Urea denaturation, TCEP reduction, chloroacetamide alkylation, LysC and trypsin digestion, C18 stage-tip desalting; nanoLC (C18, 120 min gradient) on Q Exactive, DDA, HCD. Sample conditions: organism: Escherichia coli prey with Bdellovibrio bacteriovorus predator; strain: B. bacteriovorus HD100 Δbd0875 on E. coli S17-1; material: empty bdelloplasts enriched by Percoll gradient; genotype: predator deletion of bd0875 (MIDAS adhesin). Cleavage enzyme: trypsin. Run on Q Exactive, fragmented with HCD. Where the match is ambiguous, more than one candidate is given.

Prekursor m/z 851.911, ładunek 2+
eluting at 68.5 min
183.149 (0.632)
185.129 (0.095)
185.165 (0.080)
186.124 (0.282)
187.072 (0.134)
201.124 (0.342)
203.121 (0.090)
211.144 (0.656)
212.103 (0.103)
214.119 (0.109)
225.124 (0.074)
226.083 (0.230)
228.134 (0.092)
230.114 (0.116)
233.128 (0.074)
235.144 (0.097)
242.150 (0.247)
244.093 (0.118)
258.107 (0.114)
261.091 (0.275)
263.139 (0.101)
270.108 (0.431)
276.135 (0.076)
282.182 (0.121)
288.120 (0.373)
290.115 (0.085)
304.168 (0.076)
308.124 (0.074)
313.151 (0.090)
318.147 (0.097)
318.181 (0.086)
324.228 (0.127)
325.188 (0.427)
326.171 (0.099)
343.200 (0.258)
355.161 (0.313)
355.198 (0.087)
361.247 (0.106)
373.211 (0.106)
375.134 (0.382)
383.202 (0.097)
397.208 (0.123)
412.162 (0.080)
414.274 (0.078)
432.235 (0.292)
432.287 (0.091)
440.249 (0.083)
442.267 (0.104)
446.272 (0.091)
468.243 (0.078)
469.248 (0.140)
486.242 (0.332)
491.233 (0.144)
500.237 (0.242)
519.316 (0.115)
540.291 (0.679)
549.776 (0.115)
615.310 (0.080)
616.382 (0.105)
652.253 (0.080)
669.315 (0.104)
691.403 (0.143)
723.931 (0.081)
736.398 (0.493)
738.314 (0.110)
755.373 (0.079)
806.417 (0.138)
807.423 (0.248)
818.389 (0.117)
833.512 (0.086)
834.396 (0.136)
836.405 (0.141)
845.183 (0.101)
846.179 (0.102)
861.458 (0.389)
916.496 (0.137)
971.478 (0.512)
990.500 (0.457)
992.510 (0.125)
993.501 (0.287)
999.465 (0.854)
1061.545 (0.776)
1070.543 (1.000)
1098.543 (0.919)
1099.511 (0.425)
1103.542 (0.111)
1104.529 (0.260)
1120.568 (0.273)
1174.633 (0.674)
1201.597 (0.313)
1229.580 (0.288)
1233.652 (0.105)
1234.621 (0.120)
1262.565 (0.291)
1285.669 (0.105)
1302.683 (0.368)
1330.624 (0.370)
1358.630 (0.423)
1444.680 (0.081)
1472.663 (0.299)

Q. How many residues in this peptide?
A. A total of 14 residues.

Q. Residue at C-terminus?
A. Leucine or isoleucine, written L/I.

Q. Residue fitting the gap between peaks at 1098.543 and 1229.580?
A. A residue mass of 131.040, that of methionine (M), matches the observed gap of 131.037.

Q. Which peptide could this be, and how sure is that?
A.
1. FQRPYGSYVMENVL	90%

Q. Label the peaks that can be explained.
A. 276.135 b2; 432.235 b3; 491.233 b8-H2O++; 500.237 b8++; 549.776 b9++; 818.389 b7-H2O; 836.405 b7; 971.478 a8; 999.465 b8; 1070.543 a9; 1098.543 b9; 1229.580 b10; 1330.624 a11; 1358.630 b11; 1472.663 b12

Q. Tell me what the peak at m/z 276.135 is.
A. Ion b2 is the peak at m/z 276.135: the first 2 residues (FQ), charge 1+.

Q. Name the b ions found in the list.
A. b2, b3, b7, b8, b9, b10, b11 and b12.

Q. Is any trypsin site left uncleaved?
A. There are none.